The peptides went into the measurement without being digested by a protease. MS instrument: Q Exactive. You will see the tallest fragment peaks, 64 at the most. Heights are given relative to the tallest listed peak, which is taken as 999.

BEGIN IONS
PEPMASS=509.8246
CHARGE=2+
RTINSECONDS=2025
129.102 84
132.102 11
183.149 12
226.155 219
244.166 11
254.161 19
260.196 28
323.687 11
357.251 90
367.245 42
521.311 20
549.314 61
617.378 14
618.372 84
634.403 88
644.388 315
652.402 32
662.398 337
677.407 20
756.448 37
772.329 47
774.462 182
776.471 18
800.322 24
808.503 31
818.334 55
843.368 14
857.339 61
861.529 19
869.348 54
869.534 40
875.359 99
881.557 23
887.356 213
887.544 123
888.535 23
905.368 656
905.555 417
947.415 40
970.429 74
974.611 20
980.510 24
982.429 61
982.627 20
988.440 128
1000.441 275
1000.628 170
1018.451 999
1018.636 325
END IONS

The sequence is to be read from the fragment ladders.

The precursor appears at m/z 509.8246 with charge 2+; its neutral mass is 1017.635 Da.

y-ion ladder, read starting at the C-terminus, from H2O plus a proton (19.018):
y1 132.102: +113.084 = L/I
y2 260.196: +128.094 = K
y3 357.251: +97.055 = P
y(n) 652.402: +295.151 = residues not identified by this step
y(n) 808.503: +156.101 = R
y(n) 905.555: +97.052 = P
Step from the last y ion to MH+: 113.09 = L/I

b fragments, read from the N-terminus, starting with one proton (1.007):
b(n) 367.245: +366.238 = residues not identified by this step
b(n) 662.398: +295.153 = residues not identified by this step
b(n) 887.544: +225.146 = tentatively K + P, order unknown
What is left from the last b ion to MH+ less water: 113.09 = L/I

Combined: LPR<gap 295.153>PKL. These steps give only the mass of each gap. L = Leu or Ile.

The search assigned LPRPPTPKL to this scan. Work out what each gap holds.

PPT weighs 295.153, for the gap of 295.153.
Whole peptide: calculated 1017.634 Da, measured 1017.635.

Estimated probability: 99%
Assignments: 132.102 y(1) | 183.149 a(2) | 260.196 y(2) | 357.251 y(3) | 367.245 b(3) | 521.311 int PPTPK | 549.314 int PRPPT | 634.403 a(6) | 644.388 b(6)-H2O | 652.402 y(6) | 662.398 b(6) | 808.503 y(7) | 869.534 b(8)-H2O | 887.544 b(8) | 888.535 y(8)-NH3 | 905.555 y(8) | 1018.636 parent